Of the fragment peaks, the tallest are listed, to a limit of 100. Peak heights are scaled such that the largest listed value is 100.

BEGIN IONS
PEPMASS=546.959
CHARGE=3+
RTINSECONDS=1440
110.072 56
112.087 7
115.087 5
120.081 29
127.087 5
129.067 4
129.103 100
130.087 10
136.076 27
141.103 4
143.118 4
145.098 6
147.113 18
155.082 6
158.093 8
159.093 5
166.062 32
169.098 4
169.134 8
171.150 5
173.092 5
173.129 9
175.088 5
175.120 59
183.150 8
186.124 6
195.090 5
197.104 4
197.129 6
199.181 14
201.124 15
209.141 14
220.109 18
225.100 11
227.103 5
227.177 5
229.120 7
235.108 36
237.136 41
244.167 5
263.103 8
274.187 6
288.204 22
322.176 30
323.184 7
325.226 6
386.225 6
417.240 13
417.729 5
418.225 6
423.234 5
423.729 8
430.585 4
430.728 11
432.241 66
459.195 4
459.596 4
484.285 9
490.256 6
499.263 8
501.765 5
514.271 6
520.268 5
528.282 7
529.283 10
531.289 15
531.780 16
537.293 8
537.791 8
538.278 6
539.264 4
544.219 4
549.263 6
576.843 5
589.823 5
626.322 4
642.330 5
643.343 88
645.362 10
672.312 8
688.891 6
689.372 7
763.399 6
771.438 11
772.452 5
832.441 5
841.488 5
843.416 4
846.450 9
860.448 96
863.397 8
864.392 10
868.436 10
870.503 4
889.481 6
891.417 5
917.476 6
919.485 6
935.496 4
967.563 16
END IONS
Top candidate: DFSHGKPVKPEELR 0.99
Monoisotopic mass: 1637.8526 Da
Neutral mass: 1637.855 Da
Cleavage: one end was not made by the enzyme
Peak assignments: immonium H = 110.07, immonium R-NH3 = 112.09, immonium F = 120.08, y1-NH3 = 158.09, y1 = 175.12, a2 = 235.11, b2 = 263.10, y2 = 288.20, y5++ = 322.18, int. HGK = 323.18, int. KPV = 325.23, y6++ = 386.23, y11+++ = 430.59, y12+++ = 459.60, y8++ = 484.29, b9-NH3++ = 490.26, y4-H2O = 528.28, b5 = 544.22, y10++ = 576.84, y5-NH3 = 626.32, y5 = 643.34, b6 = 672.31, y12++ = 688.89, y6 = 771.44, b8 = 868.44, y7 = 870.50, y8 = 967.56

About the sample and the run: The peptides come from proteins digested with trypsin. Peptides were fragmented with HCD.